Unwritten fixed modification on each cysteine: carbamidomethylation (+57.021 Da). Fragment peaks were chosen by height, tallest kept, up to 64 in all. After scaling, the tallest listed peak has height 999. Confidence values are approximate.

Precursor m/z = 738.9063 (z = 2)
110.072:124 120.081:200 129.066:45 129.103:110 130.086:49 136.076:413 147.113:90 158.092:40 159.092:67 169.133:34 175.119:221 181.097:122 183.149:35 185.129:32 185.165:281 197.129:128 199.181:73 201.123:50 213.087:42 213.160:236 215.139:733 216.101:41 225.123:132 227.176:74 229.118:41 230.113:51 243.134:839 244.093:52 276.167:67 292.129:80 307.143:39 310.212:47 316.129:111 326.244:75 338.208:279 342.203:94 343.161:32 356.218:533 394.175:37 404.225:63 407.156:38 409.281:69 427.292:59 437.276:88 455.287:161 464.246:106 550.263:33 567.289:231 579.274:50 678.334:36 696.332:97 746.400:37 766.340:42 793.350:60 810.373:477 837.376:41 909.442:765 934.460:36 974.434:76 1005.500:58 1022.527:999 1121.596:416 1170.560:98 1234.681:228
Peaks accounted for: 175.119 y1, 276.167 y2, 404.225 y3, 567.289 y4, 696.332 y5, 810.373 y6, 909.442 y7, 1022.527 y8, 1121.596 y9, 1234.681 y10, 243.134 b2, 356.218 b3, 455.287 b4, 158.092 y1-NH3, 550.263 y4-NH3, 793.350 y6-NH3, 1005.500 y8-NH3, 225.123 b2-H2O, 338.208 b3-H2O, 437.276 b4-H2O, 215.139 a2, 427.292 a4, 185.165 int(LV-CO), 199.181 int(IL-CO), 213.160 int(LV), 227.176 int(IL), 230.113 int(QT), 244.093 int(NE), 292.129 int(YQ), 326.244 int(ILV), 343.161 int(VNE), 407.156 int(NEY), 136.076 immonium Y
Candidate: EILVIVNEYQTR
Match probability: 99%
Competing matches: none in contention
Chemical formula: C66H109N17O21
Calculated mass: 1475.7984 Da
Explained intensity: 79%
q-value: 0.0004

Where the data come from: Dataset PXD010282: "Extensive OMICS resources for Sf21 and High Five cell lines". Species in the dataset: Spodoptera frugiperda and Trichoplusia ni. The sample: strain: Sf21; material: cells; extract: tryptic peptides, high pH reversed-phase prefractionated; method: MaxQuant Andromeda peak list, HCD FTMS. The protease used was trypsin. These are deconvoluted peaks, so an ion of higher charge, the precursor included, can appear at its 1+ m/z.